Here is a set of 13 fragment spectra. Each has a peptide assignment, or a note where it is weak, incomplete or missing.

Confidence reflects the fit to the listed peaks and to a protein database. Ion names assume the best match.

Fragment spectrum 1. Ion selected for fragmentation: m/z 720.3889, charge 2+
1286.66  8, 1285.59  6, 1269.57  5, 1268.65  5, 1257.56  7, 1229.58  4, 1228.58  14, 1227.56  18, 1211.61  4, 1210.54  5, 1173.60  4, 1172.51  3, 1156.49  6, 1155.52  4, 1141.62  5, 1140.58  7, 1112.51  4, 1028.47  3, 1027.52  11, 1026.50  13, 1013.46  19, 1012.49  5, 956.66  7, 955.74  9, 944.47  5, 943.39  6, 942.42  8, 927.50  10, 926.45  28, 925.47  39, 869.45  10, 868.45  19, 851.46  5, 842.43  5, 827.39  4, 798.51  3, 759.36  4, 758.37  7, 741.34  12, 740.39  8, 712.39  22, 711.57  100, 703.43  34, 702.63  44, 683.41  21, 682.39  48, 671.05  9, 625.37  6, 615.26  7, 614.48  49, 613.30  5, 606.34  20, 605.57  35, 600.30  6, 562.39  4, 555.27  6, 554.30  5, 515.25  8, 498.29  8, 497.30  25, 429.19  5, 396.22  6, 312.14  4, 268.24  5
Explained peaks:
mz,ion
268.24,y2 +IK[+8.0142]
497.30,y4 +TQ
625.37,y5 +Q
682.39,y6 +G
868.45,y7 +W
925.47,y8 +G
1026.50,y9 +T
1140.58,y10 +N
1227.56,y11 +S
614.48,y11²⁺
671.05,y12²⁺ +L
515.25,b5
758.37,b7 +GW
1172.51,b11
1285.59,b12 +I
851.46,y7-NH3
1210.54,y11-NH3
554.30,b6-H2O
555.27,b6-NH3
740.39,b7-H2O
741.34,b7-NH3
1155.52,b11-NH3
1268.65,b12-NH3
711.57,parent-H2O²⁺
683.41,y6 13C
759.36,b7 13C
869.45,y7 13C
1141.62,y10 13C
1211.61,y11-NH3 13C
1228.58,y11 13C
1269.57,b12-NH3 13C
Proposed peptide: VLSNTGWGQTQIK[+8.0142]
ID confidence: secure, 99%
Elemental formula: C57[13C]6H102N16[15N]2O20
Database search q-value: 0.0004
Taxon: Homo sapiens

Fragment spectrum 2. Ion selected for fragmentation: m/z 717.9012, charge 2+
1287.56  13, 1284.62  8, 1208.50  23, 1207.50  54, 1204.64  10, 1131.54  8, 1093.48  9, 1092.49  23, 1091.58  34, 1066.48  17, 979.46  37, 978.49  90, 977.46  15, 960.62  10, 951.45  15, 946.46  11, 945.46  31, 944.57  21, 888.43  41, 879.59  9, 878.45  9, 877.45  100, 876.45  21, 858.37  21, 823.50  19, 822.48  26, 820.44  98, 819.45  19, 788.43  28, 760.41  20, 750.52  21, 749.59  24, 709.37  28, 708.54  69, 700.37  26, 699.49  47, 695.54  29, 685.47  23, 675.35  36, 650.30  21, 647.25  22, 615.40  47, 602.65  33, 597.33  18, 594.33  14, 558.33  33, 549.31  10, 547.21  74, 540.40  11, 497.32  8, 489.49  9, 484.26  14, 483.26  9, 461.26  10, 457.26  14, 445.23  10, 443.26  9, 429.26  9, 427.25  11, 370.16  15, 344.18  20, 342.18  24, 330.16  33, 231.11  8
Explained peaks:
mz,ion
497.32,y4
820.44,y7 +PPE
877.45,y8 +G
978.49,y9 +T
1091.58,y10 +I
1204.64,y11 +I
602.65,y11²⁺
231.11,b2 +MV
344.18,b3 +I
457.26,b4 +I
558.33,b5 +T
615.40,b6 +G
1284.62,b12
540.40,b5-H2O
597.33,b6-H2O
429.26,a4
708.54,parent-H2O²⁺
878.45,y8 13C
979.46,y9 13C
1092.49,y10 13C
Proposed peptide: MVIITGPPEAQFK[+4.0251]
ID confidence: secure, 99%
Elemental formula: C66H103[2H]4N15O18S
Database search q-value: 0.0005

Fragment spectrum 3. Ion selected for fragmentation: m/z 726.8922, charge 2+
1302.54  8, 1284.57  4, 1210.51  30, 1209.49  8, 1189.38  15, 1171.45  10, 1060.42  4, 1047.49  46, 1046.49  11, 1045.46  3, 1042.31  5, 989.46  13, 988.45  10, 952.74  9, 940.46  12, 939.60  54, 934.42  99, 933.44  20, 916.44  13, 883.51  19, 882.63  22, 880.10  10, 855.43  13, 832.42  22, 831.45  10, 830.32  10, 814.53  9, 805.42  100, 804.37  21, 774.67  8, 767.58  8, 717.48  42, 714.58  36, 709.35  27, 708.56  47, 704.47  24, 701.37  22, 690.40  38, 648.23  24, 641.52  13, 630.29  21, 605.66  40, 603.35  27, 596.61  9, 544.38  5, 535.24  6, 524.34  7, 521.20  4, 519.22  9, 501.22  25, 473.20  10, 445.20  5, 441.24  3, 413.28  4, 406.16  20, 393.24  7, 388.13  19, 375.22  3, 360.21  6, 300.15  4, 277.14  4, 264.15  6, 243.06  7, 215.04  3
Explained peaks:
mz,ion
264.15,y2 +LK[+4.0251]
393.24,y3 +E
603.35,y5 +PL
690.40,y6 +S
805.42,y7 +D
934.42,y8 +E
1047.49,y9 +L
524.34,y9²⁺
1210.51,y10 +Y
605.66,y10²⁺
243.06,b2 +EL
406.16,b3 +Y
519.22,b4 +L
648.23,b5 +E
1060.42,b9
1189.38,b10 +E
1302.54,b11 +L
375.22,y3-H2O
916.44,y8-H2O
388.13,b3-H2O
501.22,b4-H2O
630.29,b5-H2O
1042.31,b9-H2O
1171.45,b10-H2O
1284.57,b11-H2O
215.04,a2
717.48,parent-H2O²⁺
Proposed peptide: ELYLEDSPLELK[+4.0251]
ID confidence: secure, 99%
Elemental formula: C66H101[2H]4N13O23
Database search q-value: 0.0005
Taxon: Homo sapiens

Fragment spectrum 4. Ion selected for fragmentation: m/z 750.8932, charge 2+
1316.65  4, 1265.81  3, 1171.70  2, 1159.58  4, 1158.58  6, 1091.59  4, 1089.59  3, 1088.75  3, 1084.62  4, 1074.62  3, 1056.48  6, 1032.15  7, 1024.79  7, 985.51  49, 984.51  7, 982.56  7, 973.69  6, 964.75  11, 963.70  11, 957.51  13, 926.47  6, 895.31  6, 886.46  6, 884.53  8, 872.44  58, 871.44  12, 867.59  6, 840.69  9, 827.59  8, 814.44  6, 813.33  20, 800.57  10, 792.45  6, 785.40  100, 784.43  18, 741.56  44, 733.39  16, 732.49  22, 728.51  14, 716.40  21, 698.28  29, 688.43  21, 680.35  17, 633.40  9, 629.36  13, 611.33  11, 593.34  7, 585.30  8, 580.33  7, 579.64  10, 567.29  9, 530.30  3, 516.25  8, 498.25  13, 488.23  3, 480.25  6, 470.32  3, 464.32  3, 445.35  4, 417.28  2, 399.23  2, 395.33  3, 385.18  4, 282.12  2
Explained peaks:
mz,ion
688.43,y5
785.40,y6 +P
872.44,y7 +S
985.51,y8 +L
1084.62,y9 +V
1171.70,y10 +S
417.28,b4
516.25,b5 +V
629.36,b6 +L
716.40,b7 +S
813.33,b8 +P
1316.65,b12
399.23,b4-H2O
498.25,b5-H2O
611.33,b6-H2O
698.28,b7-H2O
488.23,a5
741.56,parent-H2O²⁺
814.44,b8 13C
Proposed peptide: LSESVLSPPC[+57.0215]FVR[+10.0083]
ID confidence: secure, 99%
Elemental formula: C60[13C]6H107N13[15N]4O20S
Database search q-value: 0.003
Taxon: Homo sapiens

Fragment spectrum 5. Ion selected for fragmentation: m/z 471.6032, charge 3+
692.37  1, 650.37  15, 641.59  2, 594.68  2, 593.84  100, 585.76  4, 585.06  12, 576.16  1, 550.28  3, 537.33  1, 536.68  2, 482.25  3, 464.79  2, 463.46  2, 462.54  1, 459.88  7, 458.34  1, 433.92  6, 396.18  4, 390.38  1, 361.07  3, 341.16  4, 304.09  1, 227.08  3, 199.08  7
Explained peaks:
mz,ion
341.16,y3 +GVR[+10.0083]
361.07,y6²⁺ +NHE
482.25,y8²⁺ +IE
550.28,y9²⁺ +K[+8.0142]
593.84,y10²⁺ +S
650.37,y11²⁺ +I
433.92,y11³⁺
227.08,b2 +II
692.37,b6
585.06,y10-H2O²⁺
199.08,a2
Proposed peptide: IISK[+8.0142]IENHEGVR[+10.0083]
ID confidence: secure, 99%
Elemental formula: C48[13C]12H103N13[15N]6O19
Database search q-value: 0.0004
Taxon: Homo sapiens

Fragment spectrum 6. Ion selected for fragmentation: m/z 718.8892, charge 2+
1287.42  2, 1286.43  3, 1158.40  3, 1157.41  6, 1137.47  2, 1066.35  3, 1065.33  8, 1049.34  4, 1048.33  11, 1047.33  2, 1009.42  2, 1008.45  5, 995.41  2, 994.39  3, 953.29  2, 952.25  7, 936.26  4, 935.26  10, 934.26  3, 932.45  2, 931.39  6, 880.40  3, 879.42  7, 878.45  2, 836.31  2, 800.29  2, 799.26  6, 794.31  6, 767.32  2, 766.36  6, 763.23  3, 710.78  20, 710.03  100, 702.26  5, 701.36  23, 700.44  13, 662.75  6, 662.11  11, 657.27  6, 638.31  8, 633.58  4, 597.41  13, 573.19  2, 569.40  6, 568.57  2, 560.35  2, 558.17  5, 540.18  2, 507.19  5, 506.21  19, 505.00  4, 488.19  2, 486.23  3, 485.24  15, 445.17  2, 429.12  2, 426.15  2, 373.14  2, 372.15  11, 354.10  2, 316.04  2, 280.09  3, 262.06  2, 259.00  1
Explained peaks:
mz,ion
280.09,y2 +EK[+4.0251]
506.21,y4 +PE
638.31,y5 +K[+4.0251]
766.36,y6 +Q
879.42,y7 +I
1008.45,y8 +E
569.40,y9²⁺ +E
662.11,y11²⁺ +GE
429.12,b4
558.17,b5 +E
799.26,b7 +IQ
931.39,b8 +K[+4.0251]
1157.41,b10 +PE
1286.43,b11 +E
262.06,y2-H2O
488.19,y4-H2O
540.18,b5-H2O
710.03,parent-H2O²⁺
507.19,y4 13C
767.32,y6 13C
800.29,b7 13C
880.40,y7 13C
932.45,b8 13C
1009.42,y8 13C
1158.40,b10 13C
1287.42,b11 13C
Proposed peptide: IGEEEIQK[+4.0251]PEEK[+4.0251]
ID confidence: secure, 99%
Elemental formula: C61H93[2H]8N15O24
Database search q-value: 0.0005
Taxon: Homo sapiens

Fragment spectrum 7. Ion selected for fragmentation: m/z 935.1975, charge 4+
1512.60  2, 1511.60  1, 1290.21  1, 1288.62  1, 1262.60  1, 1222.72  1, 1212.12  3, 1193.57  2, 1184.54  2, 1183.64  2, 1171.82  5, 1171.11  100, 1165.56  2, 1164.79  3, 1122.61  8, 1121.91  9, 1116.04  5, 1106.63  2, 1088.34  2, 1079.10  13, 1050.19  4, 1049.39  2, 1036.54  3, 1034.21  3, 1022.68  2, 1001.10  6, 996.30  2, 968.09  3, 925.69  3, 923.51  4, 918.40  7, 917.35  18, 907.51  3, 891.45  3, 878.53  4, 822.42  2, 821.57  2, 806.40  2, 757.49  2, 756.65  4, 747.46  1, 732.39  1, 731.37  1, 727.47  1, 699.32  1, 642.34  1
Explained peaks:
mz,ion
1049.39,y19²⁺
968.09,y26³⁺
1121.91,y30³⁺
1171.11,y31³⁺ +F
Proposed peptide: NIFESFVDYVAVEQLDGDNK[+4.0251]YDAGEHGLQEAEK[+4.0251]
ID confidence: favoured, 75%

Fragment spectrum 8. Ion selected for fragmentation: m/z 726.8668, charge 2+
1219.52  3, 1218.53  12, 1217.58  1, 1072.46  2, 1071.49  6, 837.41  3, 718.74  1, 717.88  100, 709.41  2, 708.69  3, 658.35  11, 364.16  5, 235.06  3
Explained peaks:
mz,ion
837.41,y7
1071.49,y9 +SF
1218.53,y10 +F
658.35,y11²⁺ +P
235.06,b2 +HP
364.16,b3-H2O
717.88,parent-H2O²⁺
1072.46,y9 13C
1219.52,y10 13C
Proposed peptide: HPFSFPLENQAR[+10.0083]
ID confidence: probable, 90%
Elemental formula: C60[13C]6H95N15[15N]4O18
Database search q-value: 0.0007
Taxon: Homo sapiens

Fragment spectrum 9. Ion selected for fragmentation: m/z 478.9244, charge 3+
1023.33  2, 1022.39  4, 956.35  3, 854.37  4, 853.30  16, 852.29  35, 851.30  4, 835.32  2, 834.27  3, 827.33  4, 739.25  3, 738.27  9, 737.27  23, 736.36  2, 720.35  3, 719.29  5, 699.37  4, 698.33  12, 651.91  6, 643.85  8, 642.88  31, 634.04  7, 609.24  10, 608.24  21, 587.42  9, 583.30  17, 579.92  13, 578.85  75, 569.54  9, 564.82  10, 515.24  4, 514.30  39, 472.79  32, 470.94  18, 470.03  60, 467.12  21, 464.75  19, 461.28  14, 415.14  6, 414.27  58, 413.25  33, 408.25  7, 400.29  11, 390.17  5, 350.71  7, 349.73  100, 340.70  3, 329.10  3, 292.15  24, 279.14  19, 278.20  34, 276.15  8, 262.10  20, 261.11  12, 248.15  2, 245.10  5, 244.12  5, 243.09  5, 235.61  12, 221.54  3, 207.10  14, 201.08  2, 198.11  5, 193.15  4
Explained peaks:
mz,ion
279.14,y2 +QK[+4.0251]
408.25,y3 +E
608.24,y5 +EA
737.27,y6 +E
852.29,y7 +D
1022.39,y9 +GL
276.15,b2 +R[+6.0201]L
413.25,b3 +H
207.10,b3²⁺
235.61,b4²⁺ +G
583.30,b5 +L
292.15,b5²⁺
698.33,b6 +D
349.73,b6²⁺
827.33,b7 +E
414.27,b7²⁺
956.35,b8 +E
514.30,b9²⁺ +A
578.85,b10²⁺ +E
642.88,b11²⁺ +Q
261.11,y2-H2O
262.10,y2-NH3
390.17,y3-H2O
461.28,y4-H2O
719.29,y6-H2O
834.27,y7-H2O
340.70,b6-H2O²⁺
248.15,a2
472.79,parent-H2O³⁺
609.24,y5 13C
699.37,b6 13C
720.35,y6-H2O 13C
738.27,y6 13C
853.30,y7 13C
1023.33,y9 13C
Proposed peptide: R[+6.0201]LHGLDEEAEQK[+4.0251]
ID confidence: secure, 99%
Elemental formula: C53[13C]6H93[2H]4N19O22
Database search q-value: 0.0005
Taxon: Homo sapiens

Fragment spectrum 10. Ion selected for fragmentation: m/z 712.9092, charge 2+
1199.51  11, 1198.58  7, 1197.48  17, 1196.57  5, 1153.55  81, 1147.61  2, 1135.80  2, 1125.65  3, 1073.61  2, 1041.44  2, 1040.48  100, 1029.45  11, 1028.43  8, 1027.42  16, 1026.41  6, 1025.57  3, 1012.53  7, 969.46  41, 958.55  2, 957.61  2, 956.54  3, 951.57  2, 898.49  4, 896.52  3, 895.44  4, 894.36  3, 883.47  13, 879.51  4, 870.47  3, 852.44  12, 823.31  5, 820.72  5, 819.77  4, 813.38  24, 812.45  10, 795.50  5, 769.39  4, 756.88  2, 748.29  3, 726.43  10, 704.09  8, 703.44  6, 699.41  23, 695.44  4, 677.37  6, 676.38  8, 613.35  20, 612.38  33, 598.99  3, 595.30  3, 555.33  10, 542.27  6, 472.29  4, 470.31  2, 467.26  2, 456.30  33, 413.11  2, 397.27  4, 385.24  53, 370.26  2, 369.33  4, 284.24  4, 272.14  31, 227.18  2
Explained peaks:
mz,ion
385.24,y3 +LPR
456.30,y4 +A
555.33,y5 +V
612.38,y6 +G
699.41,y7 +S
812.45,y8 +L
883.47,y9 +A
413.11,b4
542.27,b5 +E
726.43,b7 +AL
813.38,b8 +S
870.47,b9 +G
969.46,b10 +V
1040.48,b11 +A
1153.55,b12 +L
852.44,b9-H2O
951.57,b10-H2O
272.14,y2 or a3
1041.44,b11 13C
Proposed peptide: [+26.0157]-SSVLEALSGVALPR
ID confidence: probable, 90%
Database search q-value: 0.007

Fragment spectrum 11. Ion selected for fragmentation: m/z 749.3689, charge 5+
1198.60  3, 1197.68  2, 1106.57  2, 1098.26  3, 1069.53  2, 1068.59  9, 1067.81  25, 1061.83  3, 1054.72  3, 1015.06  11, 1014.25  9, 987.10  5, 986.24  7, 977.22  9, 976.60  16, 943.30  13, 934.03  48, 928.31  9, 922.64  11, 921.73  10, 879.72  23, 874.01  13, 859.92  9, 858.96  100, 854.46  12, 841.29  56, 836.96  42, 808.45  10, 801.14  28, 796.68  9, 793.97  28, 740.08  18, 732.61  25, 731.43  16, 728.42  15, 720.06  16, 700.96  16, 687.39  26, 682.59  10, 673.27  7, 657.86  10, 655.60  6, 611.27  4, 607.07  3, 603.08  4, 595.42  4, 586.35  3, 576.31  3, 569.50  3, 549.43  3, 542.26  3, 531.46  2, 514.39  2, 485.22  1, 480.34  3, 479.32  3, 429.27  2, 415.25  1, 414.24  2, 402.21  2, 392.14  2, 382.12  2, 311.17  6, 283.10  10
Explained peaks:
mz,ion
607.07,y10²⁺
986.24,y17²⁺
657.86,y17³⁺
1054.72,y18²⁺ +H
1098.26,y19²⁺ +S
732.61,y19³⁺
793.97,y21³⁺ +AL
836.96,y22³⁺ +E
879.72,y23³⁺ +Q
934.03,y24³⁺ +Y
976.60,y25³⁺ +Q
1014.25,y26³⁺ +L
1067.81,y27³⁺ +C[+57.0215]
311.17,b2 +FY
382.12,b3 +A
542.26,b4 +C[+57.0215]
943.30,b7 +C[+57.0215]LQ
283.10,a2
Proposed peptide: FYAC[+57.0215]C[+57.0215]LQYQEALSHPLALHLNPHTNMVC[+57.0215]LLK isolated at M+1
ID confidence: secure, 98%
Elemental formula: C167H257N45O45S4
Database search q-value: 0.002
Taxon: Homo sapiens

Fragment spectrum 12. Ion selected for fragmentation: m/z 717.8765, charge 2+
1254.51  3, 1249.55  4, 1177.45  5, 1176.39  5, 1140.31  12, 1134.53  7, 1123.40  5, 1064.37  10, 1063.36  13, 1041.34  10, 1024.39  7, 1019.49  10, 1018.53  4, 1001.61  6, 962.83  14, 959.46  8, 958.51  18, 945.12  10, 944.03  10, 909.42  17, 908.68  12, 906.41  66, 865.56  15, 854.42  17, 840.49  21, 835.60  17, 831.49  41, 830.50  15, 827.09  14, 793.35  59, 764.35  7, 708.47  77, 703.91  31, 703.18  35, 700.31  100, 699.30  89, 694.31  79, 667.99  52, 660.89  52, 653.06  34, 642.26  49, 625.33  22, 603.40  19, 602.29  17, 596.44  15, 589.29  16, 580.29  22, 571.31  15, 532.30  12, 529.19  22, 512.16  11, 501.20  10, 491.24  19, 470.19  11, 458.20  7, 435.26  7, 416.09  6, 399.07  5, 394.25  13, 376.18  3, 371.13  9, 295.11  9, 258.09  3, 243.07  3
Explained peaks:
mz,ion
295.11,y2 +NR[+6.0201]
394.25,y3 +V
580.29,y4 +W
694.31,y5 +N
793.35,y6 +V
906.41,y7 +I
1019.49,y8 +I
1134.53,y9 +D
1249.55,y10 +D
416.09,b4
529.19,b5 +I
642.26,b6 +I
1041.34,b9 +VNW
1254.51,b11 +VN
376.18,y3-H2O
1001.61,y8-H2O
399.07,b4-NH3
512.16,b5-NH3
1024.39,b9-NH3
1123.40,b10-NH3
501.20,a5
625.33,y10²⁺ or b6-NH3
708.47,parent-H2O²⁺
Proposed peptide: ANDDIIVNWVNR[+6.0201]
ID confidence: secure, 99%
Elemental formula: C56[13C]6H97N19O20
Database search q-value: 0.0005
Taxon: Homo sapiens

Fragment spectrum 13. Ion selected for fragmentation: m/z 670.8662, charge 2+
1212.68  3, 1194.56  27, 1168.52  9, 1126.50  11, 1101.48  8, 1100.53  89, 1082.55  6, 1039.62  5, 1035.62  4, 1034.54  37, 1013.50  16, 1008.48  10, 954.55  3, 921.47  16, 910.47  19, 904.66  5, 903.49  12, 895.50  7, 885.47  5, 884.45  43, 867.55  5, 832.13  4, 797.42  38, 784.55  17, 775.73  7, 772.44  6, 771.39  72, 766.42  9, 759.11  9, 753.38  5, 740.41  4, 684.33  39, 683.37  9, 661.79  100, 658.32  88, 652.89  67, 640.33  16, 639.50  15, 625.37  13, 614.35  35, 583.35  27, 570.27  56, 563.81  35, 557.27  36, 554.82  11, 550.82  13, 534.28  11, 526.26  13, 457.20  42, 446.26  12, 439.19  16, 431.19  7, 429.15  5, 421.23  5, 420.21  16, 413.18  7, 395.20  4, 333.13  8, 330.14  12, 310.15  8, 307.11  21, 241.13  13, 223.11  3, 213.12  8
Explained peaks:
mz,ion
307.11,y2 +C[+57.0215]K
420.21,y3 +I
557.27,y4 +H
658.32,y5 +T
330.14,y5²⁺
771.39,y6 +I
884.45,y7 +L
1013.50,y8 +E
1100.53,y9 +S
550.82,y9²⁺
241.13,b2 +[+26.0157]-LT
457.20,b4 +SE
570.27,b5 +L
683.37,b6 +I
784.55,b7 +T
921.47,b8 +H
1034.54,b9 +I
1194.56,b10 +C[+57.0215]
640.33,y5-H2O
753.38,y6-H2O
867.55,y7-NH3
1082.55,y9-H2O
223.11,b2-H2O
310.15,b3-H2O
439.19,b4-H2O
766.42,b7-H2O
903.49,b8-H2O
213.12,a2
429.15,a4
661.79,parent-H2O²⁺
421.23,y3 13C
772.44,y6 13C
885.47,y7 13C
904.66,b8-H2O 13C
1035.62,b9 13C
1101.48,y9 13C
Proposed peptide: [+26.0157]-LTSELITHIC[+57.0215]K
ID confidence: favoured, 65%

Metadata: organism=Homo sapiens. Protease for the digest: trypsin. Data were collected on LTQ Orbitrap Velos. MS2 resolution: low (0.5 m/z tolerance).